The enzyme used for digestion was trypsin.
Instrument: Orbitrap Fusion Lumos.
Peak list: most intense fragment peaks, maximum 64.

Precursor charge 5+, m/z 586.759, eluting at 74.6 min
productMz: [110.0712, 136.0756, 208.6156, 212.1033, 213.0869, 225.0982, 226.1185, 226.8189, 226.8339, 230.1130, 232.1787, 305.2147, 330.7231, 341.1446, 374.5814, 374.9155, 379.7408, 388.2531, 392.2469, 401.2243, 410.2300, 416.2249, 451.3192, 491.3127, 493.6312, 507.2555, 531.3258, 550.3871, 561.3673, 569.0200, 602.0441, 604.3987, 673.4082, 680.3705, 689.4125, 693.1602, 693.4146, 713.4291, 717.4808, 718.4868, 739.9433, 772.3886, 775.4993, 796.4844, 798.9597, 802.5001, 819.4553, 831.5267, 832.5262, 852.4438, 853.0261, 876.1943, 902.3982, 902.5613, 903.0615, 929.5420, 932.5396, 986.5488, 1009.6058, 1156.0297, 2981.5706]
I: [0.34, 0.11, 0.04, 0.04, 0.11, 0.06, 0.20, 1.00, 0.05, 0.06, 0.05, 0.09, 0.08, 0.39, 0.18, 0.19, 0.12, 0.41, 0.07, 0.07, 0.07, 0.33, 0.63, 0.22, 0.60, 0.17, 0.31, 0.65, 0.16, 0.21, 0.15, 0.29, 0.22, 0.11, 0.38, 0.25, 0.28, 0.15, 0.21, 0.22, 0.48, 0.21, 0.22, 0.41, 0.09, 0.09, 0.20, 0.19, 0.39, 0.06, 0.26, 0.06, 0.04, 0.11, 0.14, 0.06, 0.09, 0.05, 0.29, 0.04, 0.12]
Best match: (+304.21)-RK(+304.21)LDELDLIVVDHPQVK(+304.21)
Estimated confidence: almost certain
Close rivals: -
PTMs: a TMTpro tag on the N-terminus, a TMTpro tag on K2 and a TMTpro tag on K17; Calculated monoisotopic mass: 2928.7582 Da; Matched intensity: 49%; Neutral mass: 2928.759 Da
Labelled peaks:
- H immonium, 110.0712
- PQ internal, 226.1185
- cleaved tag, 305.2147
- b4+++, 374.5814
- b4+++ isotope, 374.9155
- y4-NH3++, 379.7408
- y4++, 388.2531
- y1, 451.3192
- b7+++, 493.6312
- b8+++, 531.3258
- y2, 550.3871
- b4++, 561.3673
- b9+++, 569.0200
- b10+++, 602.0441
- b12+++, 673.4082
- b7++, 739.9433
- y4, 775.4993
- b8++, 796.4844
- b9++, 853.0261
- b10++, 902.5613
- b10++ isotope, 903.0615
- b12++, 1009.6058